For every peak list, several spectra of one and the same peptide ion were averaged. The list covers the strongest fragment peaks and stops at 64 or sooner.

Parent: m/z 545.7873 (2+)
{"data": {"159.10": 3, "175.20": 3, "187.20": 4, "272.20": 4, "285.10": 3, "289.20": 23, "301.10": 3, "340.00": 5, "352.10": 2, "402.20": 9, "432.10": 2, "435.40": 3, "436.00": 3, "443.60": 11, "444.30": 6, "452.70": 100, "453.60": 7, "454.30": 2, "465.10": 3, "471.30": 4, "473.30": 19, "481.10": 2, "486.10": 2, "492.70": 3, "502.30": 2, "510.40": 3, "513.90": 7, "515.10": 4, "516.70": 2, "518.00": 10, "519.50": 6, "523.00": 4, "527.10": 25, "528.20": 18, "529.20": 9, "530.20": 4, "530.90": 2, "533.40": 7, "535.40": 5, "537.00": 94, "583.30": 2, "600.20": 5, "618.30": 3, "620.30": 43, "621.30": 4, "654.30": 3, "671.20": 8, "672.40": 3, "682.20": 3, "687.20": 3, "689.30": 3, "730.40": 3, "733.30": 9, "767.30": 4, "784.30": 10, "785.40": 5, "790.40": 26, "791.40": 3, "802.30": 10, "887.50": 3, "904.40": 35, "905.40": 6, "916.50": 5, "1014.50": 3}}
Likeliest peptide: SVNGLM[Oxidation]AINR, 99%
Formula: C44H79N15O15S | Theoretical neutral mass: 1089.5601 Da | Matched intensity: 70% | Organism: Schizosaccharomyces pombe | Order taken from the database: S1-V2
Peaks accounted for:
ion	m/z
a2	159.10
y1	175.20
b2	187.20
y2-NH3	272.20
y2	289.20
b3	301.10
y3	402.20
y8(2+)	452.70
b5-NH3	454.30
b5	471.30
y4	473.30
precursor-H2O(2+)	537.00
b6-H2O	600.20
b6	618.30
y5	620.30
y5 13C	621.30
b7-H2O	671.20
b7	689.30
y6	733.30
b8-H2O	784.30
y7	790.40
y7 13C	791.40
b8	802.30
y8-NH3	887.50
y8	904.40
y8 13C	905.40
b9	916.50

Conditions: The sample was sourced from Schizosaccharomyces pombe. The technique used to fragment the peptides was CID. The fragment scans are low resolution (about ±0.5 m/z).